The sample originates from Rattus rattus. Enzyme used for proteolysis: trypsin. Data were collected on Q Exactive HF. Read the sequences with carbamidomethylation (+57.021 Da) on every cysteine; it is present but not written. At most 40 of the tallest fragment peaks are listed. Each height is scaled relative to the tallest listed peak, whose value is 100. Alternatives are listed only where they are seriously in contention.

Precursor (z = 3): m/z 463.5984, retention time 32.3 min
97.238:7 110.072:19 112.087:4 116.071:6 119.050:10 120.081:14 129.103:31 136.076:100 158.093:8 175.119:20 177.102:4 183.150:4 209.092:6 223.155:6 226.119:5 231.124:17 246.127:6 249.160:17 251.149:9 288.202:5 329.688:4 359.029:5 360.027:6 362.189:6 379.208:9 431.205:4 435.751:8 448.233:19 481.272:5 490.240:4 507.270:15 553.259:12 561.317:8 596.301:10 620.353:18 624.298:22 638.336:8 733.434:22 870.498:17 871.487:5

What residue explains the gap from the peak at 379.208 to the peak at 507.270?
The gap equals 128.062 and corresponds to glutamine (Q), which has a residue mass of 128.059.

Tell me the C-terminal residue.
The residue is arginine (R).

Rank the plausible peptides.
1. YLNKHLLQGFR (prob. 99%)

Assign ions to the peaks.
y1 = 175.119 | y3 = 379.208 | y4 = 507.270 | y5 = 620.353 | y6 = 733.434 | y7 = 870.498 | y7^2 = 435.751 | y1-17 = 158.093 | y4-17 = 490.240 | b4-18^2 = 251.149 | b5-18 = 638.336 | a2 = 249.160 | H immonium = 110.072 | R-17 immonium = 112.087 | F immonium = 120.081 | Y immonium = 136.076

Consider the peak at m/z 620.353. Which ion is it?
m/z: 620.353 | Ion: y5 | Description: the last 5 residues (LQGFR), charge 1+

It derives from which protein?
Alpha-2-HS-glycoprotein (Ahsg, P24090, Rattus norvegicus), residues 47 to 57.

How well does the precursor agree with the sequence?
The theoretical m/z is 463.5981, which gives an error of +0.7 ppm.